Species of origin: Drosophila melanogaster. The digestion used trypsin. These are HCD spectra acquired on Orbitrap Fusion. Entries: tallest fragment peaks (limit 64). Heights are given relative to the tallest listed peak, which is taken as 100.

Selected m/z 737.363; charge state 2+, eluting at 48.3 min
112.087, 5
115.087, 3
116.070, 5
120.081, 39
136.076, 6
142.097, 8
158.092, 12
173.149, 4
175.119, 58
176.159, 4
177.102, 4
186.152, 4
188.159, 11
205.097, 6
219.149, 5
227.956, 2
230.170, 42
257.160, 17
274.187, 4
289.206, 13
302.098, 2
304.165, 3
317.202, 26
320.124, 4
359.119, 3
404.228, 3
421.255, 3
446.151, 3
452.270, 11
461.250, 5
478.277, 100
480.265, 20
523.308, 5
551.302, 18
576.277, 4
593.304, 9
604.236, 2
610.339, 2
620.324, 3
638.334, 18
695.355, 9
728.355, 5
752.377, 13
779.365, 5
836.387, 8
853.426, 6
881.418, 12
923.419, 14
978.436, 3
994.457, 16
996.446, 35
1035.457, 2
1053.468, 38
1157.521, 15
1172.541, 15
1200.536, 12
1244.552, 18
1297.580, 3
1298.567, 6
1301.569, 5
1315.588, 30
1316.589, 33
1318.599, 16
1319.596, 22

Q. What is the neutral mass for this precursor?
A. M = (m/z − 1.00728) × 2 = 1472.711 Da.

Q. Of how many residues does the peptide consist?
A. Its length is 12 residues.

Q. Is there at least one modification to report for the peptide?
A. Yes (a TMT 6/10/11-plex tag on the N-terminus).

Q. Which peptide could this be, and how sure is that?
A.
1) (tmt)-SYASGGEDGFVR (0.99)

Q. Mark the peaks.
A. imm(R-NH3) 112.09, imm(F) 120.08, imm(Y) 136.08, y1-NH3 158.09, y1 175.12, GF-CO internal 177.10, GF internal 205.10, intact tag 230.17, y2-NH3 257.16, y2 274.19, a1 289.21, GED internal 302.10, GFV internal 304.17, b1 317.20, DGF internal 320.12, GGED internal 359.12, y3-NH3 404.23, y3 421.26, a2 452.27, y4-NH3 461.25, y4 478.28, b2 480.27, a3 523.31, b3 551.30, y5-NH3 576.28, y5 593.30, a4 610.34, b4-H2O 620.32, b4 638.33, b5 695.36, precursor-H2O^2 728.36, b6 752.38, y7 779.37, y8 836.39, a7 853.43, b7 881.42, y9 923.42, b8-H2O 978.44, y10 994.46, b8 996.45, b9-H2O 1035.46, b9 1053.47, y11 1157.52, a10 1172.54, b10 1200.54

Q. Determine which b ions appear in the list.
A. b1, b2, b3, b4, b5, b6, b7, b8, b9 and b10.